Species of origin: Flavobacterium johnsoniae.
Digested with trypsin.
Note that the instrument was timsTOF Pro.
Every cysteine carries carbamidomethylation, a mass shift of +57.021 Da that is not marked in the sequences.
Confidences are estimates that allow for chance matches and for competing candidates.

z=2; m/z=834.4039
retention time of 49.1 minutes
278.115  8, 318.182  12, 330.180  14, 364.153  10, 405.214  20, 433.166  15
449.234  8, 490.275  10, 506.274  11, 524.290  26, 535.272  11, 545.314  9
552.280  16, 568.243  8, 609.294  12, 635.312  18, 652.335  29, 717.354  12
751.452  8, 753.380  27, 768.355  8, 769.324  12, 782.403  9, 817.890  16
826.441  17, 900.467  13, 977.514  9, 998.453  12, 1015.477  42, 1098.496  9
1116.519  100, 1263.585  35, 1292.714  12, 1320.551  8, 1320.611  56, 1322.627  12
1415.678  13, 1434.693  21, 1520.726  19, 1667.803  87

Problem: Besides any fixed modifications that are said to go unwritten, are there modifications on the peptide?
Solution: Modifications to report: none.

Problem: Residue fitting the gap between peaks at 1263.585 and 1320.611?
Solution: The two peaks differ by 57.026; this matches glycine (G), residue mass 57.021.

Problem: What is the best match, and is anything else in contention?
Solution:
1. FSLGFTDFTYNEVK, confident

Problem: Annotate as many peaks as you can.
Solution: 278.115 is int. YN; 318.182 is int. LGF; 330.180 is b3-H2O; 364.153 is int. FTD; 405.214 is b4; 524.290 is a5; 552.280 is b5; 635.312 is b6-H2O; 652.335 is y5; 717.354 is y12^2+; 753.380 is y6; 768.355 is b7; 998.453 is b9-H2O; 1015.477 is y8; 1098.496 is y9-H2O; 1116.519 is y9; 1263.585 is y10; 1320.611 is y11; 1415.678 is y12-H2O; 1520.726 is y13; 1667.803 is parent

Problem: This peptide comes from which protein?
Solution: Multifunctional fusion protein (secDF, Q5I6C2), residues 59 to 72.

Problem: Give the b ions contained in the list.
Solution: b4, b5 and b7.